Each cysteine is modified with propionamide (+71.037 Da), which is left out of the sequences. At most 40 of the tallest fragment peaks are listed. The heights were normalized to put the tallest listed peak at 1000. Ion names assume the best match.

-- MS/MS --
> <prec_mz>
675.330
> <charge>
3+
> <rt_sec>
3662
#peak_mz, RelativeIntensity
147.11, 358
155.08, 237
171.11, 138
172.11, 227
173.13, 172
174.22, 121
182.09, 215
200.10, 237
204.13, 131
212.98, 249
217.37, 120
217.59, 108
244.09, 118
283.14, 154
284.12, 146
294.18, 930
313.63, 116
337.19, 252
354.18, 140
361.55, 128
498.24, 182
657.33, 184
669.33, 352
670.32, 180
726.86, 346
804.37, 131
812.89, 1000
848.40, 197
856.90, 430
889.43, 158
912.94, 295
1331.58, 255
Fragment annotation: 147.11 is y1 +K, 294.18 is y2 +F, 669.33 is y5 +M(+15.99)LD, 670.32 is y11^2, 726.86 is y12^2 +I, 812.89 is y14^2 +GD, 912.94 is y16^2 +TV, 200.10 is b2 +QA, 804.37 is y14-17^2, 182.09 is b2-18, 283.14 is b3-18, 284.12 is b3-17, 856.90 is b16-18^2, 172.11 is a2
Matches:
- QATVGDINTERP(+15.99)GM(+15.99)LDFK, 35%
Observed mass: 2022.968 Da

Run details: Sample from Bos taurus. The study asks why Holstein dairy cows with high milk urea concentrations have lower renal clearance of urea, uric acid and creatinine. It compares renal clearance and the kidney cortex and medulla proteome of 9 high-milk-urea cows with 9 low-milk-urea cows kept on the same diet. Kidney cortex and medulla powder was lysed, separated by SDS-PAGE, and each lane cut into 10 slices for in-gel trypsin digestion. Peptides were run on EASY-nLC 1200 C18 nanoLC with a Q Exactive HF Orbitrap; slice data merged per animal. Conditions of this sample: strain: German Holstein; material: kidney cortex and medulla; medium: total mixed ration, 15% crude protein. The proteins underwent trypsin digestion. Measured on Q Exactive HF.